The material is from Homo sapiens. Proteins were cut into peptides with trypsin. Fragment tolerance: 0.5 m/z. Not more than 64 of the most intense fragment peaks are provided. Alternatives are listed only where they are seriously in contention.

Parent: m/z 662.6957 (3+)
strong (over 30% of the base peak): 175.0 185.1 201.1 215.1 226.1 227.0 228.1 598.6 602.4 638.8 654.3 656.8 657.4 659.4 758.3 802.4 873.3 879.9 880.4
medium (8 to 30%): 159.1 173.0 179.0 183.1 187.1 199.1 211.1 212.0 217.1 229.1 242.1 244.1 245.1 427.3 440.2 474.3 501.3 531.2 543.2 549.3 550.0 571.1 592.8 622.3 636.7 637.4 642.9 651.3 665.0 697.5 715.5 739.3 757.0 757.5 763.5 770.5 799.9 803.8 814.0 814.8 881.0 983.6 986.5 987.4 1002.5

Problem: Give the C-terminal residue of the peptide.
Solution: Residue: arginine (R).

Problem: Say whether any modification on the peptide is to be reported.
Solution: Negative.

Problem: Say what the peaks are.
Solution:
175.0 y1
211.1 b2-NH3
427.3 b7(2+)
474.3 y4
501.3 b8(2+)
592.8 b10(2+)
602.4 y5
656.8 prec-H2O(3+)
715.5 y6
739.3 b6-NH3
757.0 b13(2+)
802.4 y7
814.0 b14(2+)
873.3 y8
880.4 y15(2+)
986.5 y9

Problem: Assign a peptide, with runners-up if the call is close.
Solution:
1. ARPRQFPFLASIQNQGR, probability 99%

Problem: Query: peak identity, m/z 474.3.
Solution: It is y4 at m/z 474.3: the last 4 residues (NQGR), charge 1+.

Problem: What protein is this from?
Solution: Azurocidin (AZU1, P20160), residues 33 to 49.